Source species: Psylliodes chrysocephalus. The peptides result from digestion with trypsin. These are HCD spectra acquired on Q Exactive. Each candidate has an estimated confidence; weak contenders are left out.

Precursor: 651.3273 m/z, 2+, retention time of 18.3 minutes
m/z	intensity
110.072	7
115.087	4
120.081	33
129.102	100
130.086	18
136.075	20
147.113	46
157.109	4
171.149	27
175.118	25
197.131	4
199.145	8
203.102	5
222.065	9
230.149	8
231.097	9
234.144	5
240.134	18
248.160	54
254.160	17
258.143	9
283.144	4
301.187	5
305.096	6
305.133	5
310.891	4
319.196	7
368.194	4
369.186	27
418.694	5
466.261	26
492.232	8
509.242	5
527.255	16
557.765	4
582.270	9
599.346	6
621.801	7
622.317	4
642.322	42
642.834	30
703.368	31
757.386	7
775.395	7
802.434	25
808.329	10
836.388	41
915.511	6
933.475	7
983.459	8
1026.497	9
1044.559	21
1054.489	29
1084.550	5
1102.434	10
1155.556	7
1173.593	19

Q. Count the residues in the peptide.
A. Length: 12 residues.

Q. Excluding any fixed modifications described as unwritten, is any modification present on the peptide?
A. No reportable modification.

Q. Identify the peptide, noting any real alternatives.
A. RPDGTPPDFATK
Certainty: secure
Lower-ranked matches: none

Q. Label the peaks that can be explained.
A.
147.113: y1
248.160: y2
319.196: y3
466.261: y4
775.395: y7
933.475: y9
254.160: b2
369.186: b3
527.255: b5
836.388: b8
418.694: b8 2+
983.459: b9
492.232: b9 2+
1054.489: b10
1155.556: b11
129.102: y1-H2O
130.086: y1-NH3
230.149: y2-H2O
301.187: y3-H2O
757.386: y7-H2O
509.242: b5-H2O
1026.497: a10
642.322: parent-H2O 2+
120.081: immonium F

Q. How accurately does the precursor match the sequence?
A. Calc. m/z 651.3279, error -0.9 ppm.

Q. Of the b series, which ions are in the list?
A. b2, b3, b5, b8, b9, b10 and b11.